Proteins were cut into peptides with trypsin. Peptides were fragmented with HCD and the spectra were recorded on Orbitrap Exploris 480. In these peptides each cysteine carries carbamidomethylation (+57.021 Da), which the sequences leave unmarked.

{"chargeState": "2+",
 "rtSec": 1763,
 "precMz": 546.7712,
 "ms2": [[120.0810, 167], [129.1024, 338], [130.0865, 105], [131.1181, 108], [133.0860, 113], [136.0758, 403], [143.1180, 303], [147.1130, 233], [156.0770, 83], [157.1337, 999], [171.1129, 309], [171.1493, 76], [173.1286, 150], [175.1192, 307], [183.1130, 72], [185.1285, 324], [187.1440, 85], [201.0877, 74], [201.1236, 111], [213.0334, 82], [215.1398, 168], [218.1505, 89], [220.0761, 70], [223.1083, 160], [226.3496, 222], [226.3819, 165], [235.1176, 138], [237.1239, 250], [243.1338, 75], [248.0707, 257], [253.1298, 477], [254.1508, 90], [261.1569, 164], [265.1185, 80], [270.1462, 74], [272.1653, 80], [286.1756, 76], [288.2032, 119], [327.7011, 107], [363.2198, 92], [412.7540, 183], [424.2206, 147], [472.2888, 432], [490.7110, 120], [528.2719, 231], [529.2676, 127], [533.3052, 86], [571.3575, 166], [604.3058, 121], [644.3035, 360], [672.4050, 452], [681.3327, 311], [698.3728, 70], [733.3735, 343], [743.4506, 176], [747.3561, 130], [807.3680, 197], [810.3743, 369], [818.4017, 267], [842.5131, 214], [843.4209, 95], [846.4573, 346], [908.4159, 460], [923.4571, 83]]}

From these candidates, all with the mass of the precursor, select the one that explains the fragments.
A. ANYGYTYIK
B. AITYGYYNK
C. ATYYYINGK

Answer: B (AITYGYYNK). b and y ion matches: 1 for A, 8 for B and 1 for C.

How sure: 99%
Matched peaks:
147.1130,y1+
261.1569,y2+
424.2206,y3+
644.3035,y5+
807.3680,y6+
908.4159,y7+
185.1285,b2+
286.1756,b3+
129.1024,y1-H2O+
130.0865,y1-NH3+
157.1337,a2+
136.0758,immonium Y